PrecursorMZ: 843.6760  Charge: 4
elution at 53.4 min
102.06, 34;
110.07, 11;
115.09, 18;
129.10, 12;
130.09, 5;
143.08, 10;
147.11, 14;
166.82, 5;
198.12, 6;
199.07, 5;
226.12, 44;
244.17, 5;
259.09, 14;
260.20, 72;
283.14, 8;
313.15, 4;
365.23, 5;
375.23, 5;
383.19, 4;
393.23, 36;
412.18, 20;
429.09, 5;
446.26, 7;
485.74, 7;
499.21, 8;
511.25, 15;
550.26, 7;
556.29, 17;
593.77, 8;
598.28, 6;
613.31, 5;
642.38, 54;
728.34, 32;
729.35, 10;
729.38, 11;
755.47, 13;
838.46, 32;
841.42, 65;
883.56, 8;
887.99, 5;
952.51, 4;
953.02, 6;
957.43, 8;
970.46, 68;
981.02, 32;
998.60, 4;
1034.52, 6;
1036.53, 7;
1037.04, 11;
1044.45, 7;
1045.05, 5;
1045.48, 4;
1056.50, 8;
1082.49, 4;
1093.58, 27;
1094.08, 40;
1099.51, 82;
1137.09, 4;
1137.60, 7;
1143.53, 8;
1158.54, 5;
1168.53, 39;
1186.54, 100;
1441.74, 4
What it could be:
* [Carbamyl]-VLHYGDLEESPQGEVPHDSLQDKLPVADIK, 99%
Calculated mass: 3370.6681 Da | Precursor error: +2.0 ppm | Bonds covered: 22 of 29
Annotation: 147.11: y1, 260.20: y2, 375.23: y3, 446.26: y4, 642.38: y6, 755.47: y7, 883.56: y8, 998.60: y9, 838.46: y15(2+), 887.99: y16(2+), 952.51: y17(2+), 981.02: y18(2+), 1045.05: y19(2+), 1093.58: y20(2+), 729.38: y20(3+), 1137.09: y21(2+), 143.08: b1, 393.23: b3, 556.29: b4, 613.31: b5, 728.34: b6, 841.42: b7, 970.46: b8, 485.74: b8(2+), 1099.51: b9, 550.26: b9(2+), 1186.54: b10, 593.77: b10(2+), 129.10: y1-H2O, 130.09: y1-NH3, 1036.53: y19-NH3(2+), 1168.53: b10-H2O, 957.43: b17-NH3(2+), 115.09: a1, 365.23: a3, 1158.54: a10, 198.12: int. PQ-CO, 226.12: int. PQ, 259.09: int. EE, 283.14: int. PQG, 313.15: int. SPQ, 383.19: int. GEVP, 412.18: int. PQGE, 511.25: int. PQGEV, 102.06: Imm-E, 110.07: Imm-H, 1037.04: y19-NH3(2+)+i, 1094.08: y20(2+)+i, 1137.60: y21(2+)+i

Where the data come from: Sample from Homo sapiens. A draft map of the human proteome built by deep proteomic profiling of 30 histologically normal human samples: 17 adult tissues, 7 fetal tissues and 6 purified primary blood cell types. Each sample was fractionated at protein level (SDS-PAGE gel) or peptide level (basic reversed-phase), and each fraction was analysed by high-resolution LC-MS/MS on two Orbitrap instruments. Recorded for this sample: clinical group: histologically normal; time: adult; material: CD4+ T cells; extract: basic reversed-phase peptide fractionation; method: basic reversed-phase fractionation, LTQ Orbitrap Velos; fraction: 04. The proteins had been digested by trypsin. Frag. method: HCD.